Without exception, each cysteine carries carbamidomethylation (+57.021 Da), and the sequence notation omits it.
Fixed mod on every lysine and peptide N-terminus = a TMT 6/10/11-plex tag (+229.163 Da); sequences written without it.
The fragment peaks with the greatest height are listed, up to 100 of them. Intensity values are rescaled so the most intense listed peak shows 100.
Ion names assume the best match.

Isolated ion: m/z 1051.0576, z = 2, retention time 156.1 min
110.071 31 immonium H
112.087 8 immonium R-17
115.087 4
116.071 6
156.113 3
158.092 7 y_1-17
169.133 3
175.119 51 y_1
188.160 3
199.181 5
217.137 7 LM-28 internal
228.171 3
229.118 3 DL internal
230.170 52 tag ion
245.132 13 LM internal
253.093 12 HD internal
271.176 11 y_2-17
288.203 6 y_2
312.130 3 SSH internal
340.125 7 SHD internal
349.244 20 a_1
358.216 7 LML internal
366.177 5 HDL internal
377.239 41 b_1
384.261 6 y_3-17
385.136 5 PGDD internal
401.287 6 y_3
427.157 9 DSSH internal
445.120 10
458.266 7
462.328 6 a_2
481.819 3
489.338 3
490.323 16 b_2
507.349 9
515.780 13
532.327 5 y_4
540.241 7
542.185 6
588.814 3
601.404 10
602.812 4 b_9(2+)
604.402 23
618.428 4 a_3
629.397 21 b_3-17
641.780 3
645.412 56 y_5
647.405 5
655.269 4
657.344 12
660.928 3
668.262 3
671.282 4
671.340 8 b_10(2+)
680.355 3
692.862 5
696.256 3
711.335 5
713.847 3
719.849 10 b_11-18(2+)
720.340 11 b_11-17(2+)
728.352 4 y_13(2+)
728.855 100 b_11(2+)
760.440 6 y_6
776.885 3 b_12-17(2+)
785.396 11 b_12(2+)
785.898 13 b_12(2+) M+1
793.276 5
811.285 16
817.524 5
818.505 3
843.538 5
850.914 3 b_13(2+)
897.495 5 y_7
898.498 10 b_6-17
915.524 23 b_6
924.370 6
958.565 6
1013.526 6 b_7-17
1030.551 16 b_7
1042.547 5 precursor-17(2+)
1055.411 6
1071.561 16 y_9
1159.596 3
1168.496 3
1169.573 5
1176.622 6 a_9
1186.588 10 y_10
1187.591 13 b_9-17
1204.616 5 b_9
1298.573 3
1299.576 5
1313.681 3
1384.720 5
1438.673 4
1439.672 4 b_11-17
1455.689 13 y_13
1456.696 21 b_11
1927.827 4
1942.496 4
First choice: FLRPGDDSSHDLMLLR
Chance of being right: 0.99
Also possible: n/a
PTMs: only the fixed ones | Molecular formula: C89[13C]4H150N25[15N]O27S | Precursor mass error: +0.8 ppm | Bond coverage: 12 of 15

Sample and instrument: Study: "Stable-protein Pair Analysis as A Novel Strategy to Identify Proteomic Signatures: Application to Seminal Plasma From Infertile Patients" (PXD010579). The specimen is from Homo sapiens. The protease used was trypsin. The peptide ions were fragmented by HCD; the mass spectrometer was LTQ Orbitrap Velos.